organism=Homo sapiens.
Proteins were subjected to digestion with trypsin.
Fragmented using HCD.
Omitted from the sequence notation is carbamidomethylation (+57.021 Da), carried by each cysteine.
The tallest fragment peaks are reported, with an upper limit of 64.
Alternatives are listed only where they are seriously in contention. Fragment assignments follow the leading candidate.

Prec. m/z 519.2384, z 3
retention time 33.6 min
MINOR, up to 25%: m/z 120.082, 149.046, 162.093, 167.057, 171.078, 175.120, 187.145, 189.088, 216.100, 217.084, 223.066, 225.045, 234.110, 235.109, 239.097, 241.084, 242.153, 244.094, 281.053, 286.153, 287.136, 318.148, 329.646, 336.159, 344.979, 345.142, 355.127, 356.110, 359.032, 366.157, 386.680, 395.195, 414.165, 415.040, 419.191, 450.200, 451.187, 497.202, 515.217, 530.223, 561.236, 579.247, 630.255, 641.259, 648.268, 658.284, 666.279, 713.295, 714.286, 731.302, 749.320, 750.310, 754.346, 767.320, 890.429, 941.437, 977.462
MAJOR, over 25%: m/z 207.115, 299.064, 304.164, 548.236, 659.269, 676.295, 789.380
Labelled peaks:
| m/z | ion |
|---|---|
| 175.120 | y1 +R |
| 304.164 | y2 +E |
| 419.191 | y3 +D |
| 548.236 | y4 +E |
| 676.295 | y5 +Q |
| 789.380 | y6 +L |
| 395.195 | y6^2+ |
| 890.429 | y7 +T |
| 977.462 | y8 +S |
| 235.109 | b2 +SF |
| 336.159 | b3 +T |
| 451.187 | b4 +D |
| 579.247 | b5 +Q |
| 666.279 | b6 +S |
| 767.320 | b7 +T |
| 286.153 | y2-18 |
| 287.136 | y2-17 |
| 530.223 | y4-18 |
| 658.284 | y5-18 |
| 659.269 | y5-17 |
| 329.646 | y5-18^2+ |
| 386.680 | y6-17^2+ |
| 318.148 | b3-18 |
| 561.236 | b5-18 |
| 648.268 | b6-18 |
| 749.320 | b7-18 |
| 207.115 | a2 |
| 171.078 | int ST-18 |
| 189.088 | int ST |
| 216.100 | int QS |
| 217.084 | int TD |
| 242.153 | int LQ |
| 244.094 | int DQ |
| 345.142 | int TDQ |
| 120.082 | imm F |
First choice: SFTDQSTLQEDER (prob. 0.99)
Modifications: none; Chemical formula: C63H98N18O28; Calculated monoisotopic mass: 1554.6798 Da; From protein: Receptor-type tyrosine-protein phosphatase U (PTPRU, Q92729); Organism: Homo sapiens; Residues whose order the peaks leave open: S1-F2